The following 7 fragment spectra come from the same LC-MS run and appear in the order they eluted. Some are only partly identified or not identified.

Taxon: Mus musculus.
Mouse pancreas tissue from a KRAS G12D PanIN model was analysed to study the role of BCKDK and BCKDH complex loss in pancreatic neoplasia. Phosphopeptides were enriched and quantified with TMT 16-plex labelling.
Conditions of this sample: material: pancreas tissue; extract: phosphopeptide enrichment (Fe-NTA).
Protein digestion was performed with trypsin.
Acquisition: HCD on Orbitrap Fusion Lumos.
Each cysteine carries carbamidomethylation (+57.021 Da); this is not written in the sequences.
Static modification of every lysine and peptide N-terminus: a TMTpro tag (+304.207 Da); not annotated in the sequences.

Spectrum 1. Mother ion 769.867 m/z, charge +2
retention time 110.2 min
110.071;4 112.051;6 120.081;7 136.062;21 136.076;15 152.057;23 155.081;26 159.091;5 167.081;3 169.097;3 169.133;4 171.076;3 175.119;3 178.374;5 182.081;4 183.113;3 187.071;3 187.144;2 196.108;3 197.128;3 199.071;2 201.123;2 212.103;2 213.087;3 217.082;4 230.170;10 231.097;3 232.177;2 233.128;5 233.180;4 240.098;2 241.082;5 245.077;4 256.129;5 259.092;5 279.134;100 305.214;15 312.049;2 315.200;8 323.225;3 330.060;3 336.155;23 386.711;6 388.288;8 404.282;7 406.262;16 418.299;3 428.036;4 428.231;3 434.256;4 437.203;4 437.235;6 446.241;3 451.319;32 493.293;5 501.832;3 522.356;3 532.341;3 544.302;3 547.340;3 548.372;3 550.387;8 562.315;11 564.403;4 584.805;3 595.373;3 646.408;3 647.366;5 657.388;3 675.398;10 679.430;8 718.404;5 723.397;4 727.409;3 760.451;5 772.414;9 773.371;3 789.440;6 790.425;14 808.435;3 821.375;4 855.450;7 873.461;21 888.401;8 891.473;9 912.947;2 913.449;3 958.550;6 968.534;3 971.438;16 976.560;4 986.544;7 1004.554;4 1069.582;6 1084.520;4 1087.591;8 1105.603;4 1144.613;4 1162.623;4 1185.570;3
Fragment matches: {"y1+": 182.081, "y2+": 279.134, "y3+": 336.155, "y4+": 437.203, "b1+": 406.262, "b2+": 493.293, "b4+": 773.371, "b5+": 888.401, "b3-H3PO4+": 562.315, "b4-H3PO4+": 675.398, "b5-H3PO4+": 790.425, "b6-H3PO4+": 891.473, "b6-H2O+": 971.438, "b7-H3PO4+": 1004.554, "b7-H2O+": 1084.520, "b8-H3PO4+": 1105.603, "b8-H2O+": 1185.570, "b9-H3PO4+": 1162.623, "internal TGP": 256.129, "imm Y": 136.076, "cleaved tag": 305.214}
Peptide: TSS[Phospho]LDTITGPY [probable]
Modifications: phosphorylation on S3; Elemental formula: C58[13C]7H105N12[15N]2O26P; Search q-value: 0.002

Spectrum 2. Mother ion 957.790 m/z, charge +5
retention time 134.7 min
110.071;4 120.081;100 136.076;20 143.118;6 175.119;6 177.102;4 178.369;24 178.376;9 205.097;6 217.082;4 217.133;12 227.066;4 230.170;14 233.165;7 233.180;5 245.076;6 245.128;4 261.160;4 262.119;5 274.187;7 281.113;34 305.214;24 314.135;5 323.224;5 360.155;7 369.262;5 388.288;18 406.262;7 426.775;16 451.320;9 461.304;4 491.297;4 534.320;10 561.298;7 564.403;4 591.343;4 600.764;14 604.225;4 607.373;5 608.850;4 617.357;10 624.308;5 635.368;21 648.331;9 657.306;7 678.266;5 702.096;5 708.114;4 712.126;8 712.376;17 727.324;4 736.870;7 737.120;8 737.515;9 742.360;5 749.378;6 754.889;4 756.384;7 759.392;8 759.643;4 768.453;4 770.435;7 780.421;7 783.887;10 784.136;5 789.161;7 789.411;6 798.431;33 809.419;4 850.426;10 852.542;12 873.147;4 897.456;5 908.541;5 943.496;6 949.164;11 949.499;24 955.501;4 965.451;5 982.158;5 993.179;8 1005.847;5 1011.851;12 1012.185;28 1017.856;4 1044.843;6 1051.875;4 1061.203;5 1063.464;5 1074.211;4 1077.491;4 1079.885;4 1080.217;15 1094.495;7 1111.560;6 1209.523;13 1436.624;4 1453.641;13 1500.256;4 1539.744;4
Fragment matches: {"y1+": 175.119, "y2+": 274.187, "y5+": 561.298, "y6+": 648.331, "y7+": 749.378, "y8+": 850.426, "y9+": 965.451, "y10+": 1094.495, "y11+": 1209.523, "y13+": 1453.641, "y13++": 727.324, "b1+": 406.262, "b2+": 534.320, "b3+": 635.368, "b4+": 798.431, "b7+": 1111.560, "y13-NH3+": 1436.624, "b3-H2O+": 617.357, "b4-H2O+": 780.421, "a3+": 607.373, "a4+": 770.435, "internal PTD": 314.135, "internal PFD": 360.155, "internal PFDED": 604.225, "imm F": 120.081, "imm Y": 136.076, "cleaved tag": 305.214}
Peptide: TQTYPTDWS[Phospho]DDESNNPFSSTDAN[Deamidated]GDSNPFDEDTTSGTEVR [uncertain]; or TQTYPTDWS[Phospho]DDESN[Deamidated]NPFSSTDANGDSNPFDEDTTSGTEVR [outside chance]; or TQTYPTDWS[Phospho]DDESNNPFSSTDANGDSN[Deamidated]PFDEDTTSGTEVR [outside chance]; or TQTYPTDWS[Phospho]DDESNN[Deamidated]PFSSTDANGDSNPFDEDTTSGTEVR [outside chance]

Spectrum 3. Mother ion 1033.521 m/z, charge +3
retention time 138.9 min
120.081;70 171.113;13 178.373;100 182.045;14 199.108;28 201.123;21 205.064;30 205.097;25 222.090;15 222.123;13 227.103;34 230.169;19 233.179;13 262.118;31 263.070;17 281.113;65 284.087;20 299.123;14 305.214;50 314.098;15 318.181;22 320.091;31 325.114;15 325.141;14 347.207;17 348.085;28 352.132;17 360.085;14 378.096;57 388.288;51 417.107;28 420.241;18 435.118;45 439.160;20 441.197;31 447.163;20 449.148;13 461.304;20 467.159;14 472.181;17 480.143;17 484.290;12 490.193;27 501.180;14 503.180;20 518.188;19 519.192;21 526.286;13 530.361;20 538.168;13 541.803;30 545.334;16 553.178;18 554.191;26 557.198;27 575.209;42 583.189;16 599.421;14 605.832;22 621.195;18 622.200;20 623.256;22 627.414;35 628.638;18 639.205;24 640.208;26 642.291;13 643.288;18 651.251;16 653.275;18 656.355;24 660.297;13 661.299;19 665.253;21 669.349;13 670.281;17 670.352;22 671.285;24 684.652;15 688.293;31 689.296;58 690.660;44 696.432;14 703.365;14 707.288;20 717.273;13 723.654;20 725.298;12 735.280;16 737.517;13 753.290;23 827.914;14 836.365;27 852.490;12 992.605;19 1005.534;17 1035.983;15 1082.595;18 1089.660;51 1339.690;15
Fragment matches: {"y6+": 992.605, "y7+": 1089.660, "y7++": 545.334, "b1+": 420.241, "b3++": 484.290, "b4+": 1082.595, "b4++": 541.803, "b5++": 605.832, "b6+": 1339.690, "b6++": 670.352, "b8++": 827.914, "imm F": 120.081, "cleaved tag": 305.214}
Peptide: DKDDQEWESTS[Phospho]PPKPTVF [uncertain]; or DKDDQEWES[Phospho]TSPPKPTVF [outside chance]; or DKDDQEWEST[Phospho]SPPKPTVF [outside chance]

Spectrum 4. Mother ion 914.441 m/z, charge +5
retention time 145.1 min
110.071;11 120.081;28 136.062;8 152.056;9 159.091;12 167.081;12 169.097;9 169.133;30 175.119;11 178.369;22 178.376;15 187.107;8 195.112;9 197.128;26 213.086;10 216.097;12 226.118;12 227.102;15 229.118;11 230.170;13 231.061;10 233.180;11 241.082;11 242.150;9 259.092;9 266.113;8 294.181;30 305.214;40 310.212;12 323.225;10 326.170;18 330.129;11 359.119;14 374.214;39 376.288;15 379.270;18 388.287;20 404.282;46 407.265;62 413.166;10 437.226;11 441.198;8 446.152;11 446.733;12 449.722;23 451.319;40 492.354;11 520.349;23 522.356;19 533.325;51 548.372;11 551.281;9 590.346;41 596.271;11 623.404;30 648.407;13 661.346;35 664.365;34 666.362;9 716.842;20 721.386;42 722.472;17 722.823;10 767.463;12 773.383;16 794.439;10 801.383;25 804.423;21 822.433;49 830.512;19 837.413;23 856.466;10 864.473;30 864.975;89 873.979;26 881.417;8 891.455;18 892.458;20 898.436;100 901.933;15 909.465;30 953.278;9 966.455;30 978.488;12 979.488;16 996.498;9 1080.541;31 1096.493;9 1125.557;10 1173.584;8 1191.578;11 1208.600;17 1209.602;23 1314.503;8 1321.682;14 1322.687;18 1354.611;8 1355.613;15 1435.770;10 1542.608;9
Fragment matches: {"y1+": 175.119, "y4+": 374.214, "y8+": 801.383, "y9+": 898.436, "y9++": 449.722, "b8++": 596.271, "b10++": 716.842, "b11++": 773.383, "b12++": 837.413, "b13++": 901.933, "b14++": 966.455, "b16++": 1096.493, "y9-NH3+": 881.417, "y11-H3PO4+": 1080.541, "y12-H3PO4+": 1208.600, "y13-H3PO4+": 1321.682, "y17-H3PO4++": 864.473, "b4-H3PO4+": 661.346, "internal GPA": 226.118, "internal PPV": 294.181, "internal PVL": 310.212, "internal EPV": 326.170, "internal PPVL": 407.265, "internal PPVLI": 520.349, "internal PVEGPA": 551.281, "internal PPVLIQ": 648.407, "imm H": 110.071, "cleaved tag": 305.214, "y17-H3PO4++ isotope": 864.975, "y12-H3PO4+ isotope": 1209.602, "y13-H3PO4+ isotope": 1322.687}
Peptide: EASS[Phospho]PPTHIQLQEEMEPVEGPAPPVLIQLS[Phospho]PPNTDAGAR at M+1 [favoured]; or EAS[Phospho]SPPTHIQLQEEMEPVEGPAPPVLIQLS[Phospho]PPNTDAGAR at M+1 [outside chance]

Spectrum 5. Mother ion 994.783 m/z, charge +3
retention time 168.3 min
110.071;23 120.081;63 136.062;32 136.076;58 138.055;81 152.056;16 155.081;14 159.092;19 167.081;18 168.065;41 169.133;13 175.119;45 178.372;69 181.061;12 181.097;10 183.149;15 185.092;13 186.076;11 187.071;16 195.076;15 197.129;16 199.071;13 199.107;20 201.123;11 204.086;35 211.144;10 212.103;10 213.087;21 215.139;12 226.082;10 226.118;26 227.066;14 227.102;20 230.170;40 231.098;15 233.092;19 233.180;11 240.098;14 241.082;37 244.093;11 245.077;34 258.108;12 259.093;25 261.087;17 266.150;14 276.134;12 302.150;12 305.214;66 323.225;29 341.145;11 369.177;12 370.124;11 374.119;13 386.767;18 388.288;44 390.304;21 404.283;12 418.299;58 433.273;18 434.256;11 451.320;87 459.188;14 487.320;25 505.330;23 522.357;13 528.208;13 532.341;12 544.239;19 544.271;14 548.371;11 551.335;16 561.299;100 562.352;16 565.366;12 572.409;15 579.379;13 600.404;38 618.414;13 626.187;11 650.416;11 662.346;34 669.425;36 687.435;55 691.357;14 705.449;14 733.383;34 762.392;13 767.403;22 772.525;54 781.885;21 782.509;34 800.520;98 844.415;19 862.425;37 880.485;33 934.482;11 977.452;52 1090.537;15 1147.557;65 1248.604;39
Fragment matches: {"y1+": 175.119, "y5+": 561.299, "y6+": 662.346, "y7+": 733.383, "y8+": 862.425, "y9+": 977.452, "y10+": 1090.537, "y11+": 1147.557, "y12+": 1248.604, "b1+": 418.299, "b2+": 505.330, "b3+": 618.414, "y5-NH3+": 544.271, "y8-H2O+": 844.415, "b2-H2O+": 487.320, "b3-H2O+": 600.404, "b4-H3PO4+": 687.435, "b4-H2O+": 767.403, "b5-H3PO4+": 800.520, "b5-H2O+": 880.485, "a1+": 390.304, "imm Y": 136.076, "cleaved tag": 305.214}
Peptide: LSIS[Phospho]LPS[Phospho]YES[Phospho]LTGLDEATPTSTR [uncertain]; or LSIS[Phospho]LPSY[Phospho]ES[Phospho]LTGLDEATPTSTR [outside chance]; or LSIS[Phospho]LPS[Phospho]Y[Phospho]ESLTGLDEATPTSTR [outside chance]; or LS[Phospho]ISLPS[Phospho]YES[Phospho]LTGLDEATPTSTR [outside chance]

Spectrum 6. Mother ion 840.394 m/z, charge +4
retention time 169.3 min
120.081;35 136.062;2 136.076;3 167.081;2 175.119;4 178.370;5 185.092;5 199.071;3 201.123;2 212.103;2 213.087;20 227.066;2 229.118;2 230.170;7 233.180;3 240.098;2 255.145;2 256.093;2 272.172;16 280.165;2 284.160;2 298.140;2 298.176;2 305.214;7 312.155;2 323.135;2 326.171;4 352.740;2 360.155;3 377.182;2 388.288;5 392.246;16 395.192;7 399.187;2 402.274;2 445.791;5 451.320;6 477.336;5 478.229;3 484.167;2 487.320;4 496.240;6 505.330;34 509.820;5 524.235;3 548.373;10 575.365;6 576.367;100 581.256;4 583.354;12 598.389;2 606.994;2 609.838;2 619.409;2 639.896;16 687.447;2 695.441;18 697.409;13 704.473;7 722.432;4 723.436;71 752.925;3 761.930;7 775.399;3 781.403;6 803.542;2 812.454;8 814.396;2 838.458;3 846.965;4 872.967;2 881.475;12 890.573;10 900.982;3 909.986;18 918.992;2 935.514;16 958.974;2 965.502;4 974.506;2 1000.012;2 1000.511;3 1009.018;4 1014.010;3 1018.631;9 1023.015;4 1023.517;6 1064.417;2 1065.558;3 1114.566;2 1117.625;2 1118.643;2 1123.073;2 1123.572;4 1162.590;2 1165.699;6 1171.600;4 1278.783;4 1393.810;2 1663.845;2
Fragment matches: {"y1+": 175.119, "y2+": 272.172, "y3+": 704.473, "y3++": 352.740, "y4+": 803.542, "y4++": 402.274, "y5+": 890.573, "y5++": 445.791, "y6+": 1018.631, "y6++": 509.820, "y7+": 1165.699, "y7++": 583.354, "y8+": 1278.783, "y8++": 639.896, "y9+": 1393.810, "y9++": 697.409, "y10++": 761.930, "y11++": 812.454, "b1+": 392.246, "b2+": 505.330, "b3+": 576.367, "b4+": 723.436, "b6+": 935.514, "y2-NH3+": 255.145, "y3-NH3+": 687.447, "y10-H2O++": 752.925, "y12-H3PO4++": 846.965, "y14-H3PO4++": 958.974, "b2-H2O+": 487.320, "b8-H3PO4+": 1117.625, "a2+": 477.336, "a3+": 548.373, "a4+": 695.441, "internal PD-CO": 185.092, "internal DL-CO": 201.123, "internal PD": 213.087, "internal DL": 229.118, "internal PDL": 326.171, "internal FPD": 360.155, "internal SVK": 619.409, "imm F": 120.081, "cleaved tag": 305.214}
Peptide: SLAFPDLS[Phospho]EGS[Phospho]S[Phospho]TEDLFQSVKPR [probable]
Modifications: phosphorylation on S8, phosphorylation on S11 and phosphorylation on S12; Elemental formula: C126[13C]14H225N30[15N]4O54P3; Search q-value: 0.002

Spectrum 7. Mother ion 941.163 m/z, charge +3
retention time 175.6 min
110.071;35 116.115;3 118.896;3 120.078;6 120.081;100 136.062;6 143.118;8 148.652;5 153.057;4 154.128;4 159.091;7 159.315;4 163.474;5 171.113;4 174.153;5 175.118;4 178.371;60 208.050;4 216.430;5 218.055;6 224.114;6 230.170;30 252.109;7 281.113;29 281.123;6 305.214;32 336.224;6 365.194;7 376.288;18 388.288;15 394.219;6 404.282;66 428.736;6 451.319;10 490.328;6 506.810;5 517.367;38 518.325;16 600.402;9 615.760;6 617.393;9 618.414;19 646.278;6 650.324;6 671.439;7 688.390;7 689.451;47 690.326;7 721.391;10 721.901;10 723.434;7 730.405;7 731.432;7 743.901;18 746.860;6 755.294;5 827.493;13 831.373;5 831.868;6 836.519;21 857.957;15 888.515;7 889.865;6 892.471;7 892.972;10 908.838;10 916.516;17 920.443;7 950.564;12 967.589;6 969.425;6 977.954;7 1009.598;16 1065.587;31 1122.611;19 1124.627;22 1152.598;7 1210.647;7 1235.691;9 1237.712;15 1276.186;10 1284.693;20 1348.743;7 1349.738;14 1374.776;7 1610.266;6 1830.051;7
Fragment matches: {"y5+": 827.493, "b1+": 404.282, "b2+": 517.367, "b3+": 618.414, "b4+": 689.451, "b5+": 836.519, "b6+": 950.564, "b7+": 1065.587, "b8+": 1122.611, "b9+": 1235.691, "b10+": 1349.738, "b11++": 743.901, "b13++": 857.957, "y7-H3PO4+": 1009.598, "y8-H3PO4+": 1124.627, "y9-H3PO4+": 1237.712, "y10-H3PO4+": 1374.776, "b3-H2O+": 600.402, "b4-H2O+": 671.439, "b14-H3PO4++": 892.471, "a1+": 376.288, "internal GL-CO": 143.118, "internal GL": 171.113, "internal NH-CO": 224.114, "internal NH": 252.109, "internal LNH": 365.194, "internal KG": 490.328, "imm H": 110.071, "imm F": 120.081, "cleaved tag": 305.214, "b14-H3PO4++ isotope": 892.972}
Peptide: VITAFNDGLNHLDS[Phospho]LKGTFA [secure]
Modifications: phosphorylation on S14; Elemental formula: C112[13C]14H200N27[15N]4O39P; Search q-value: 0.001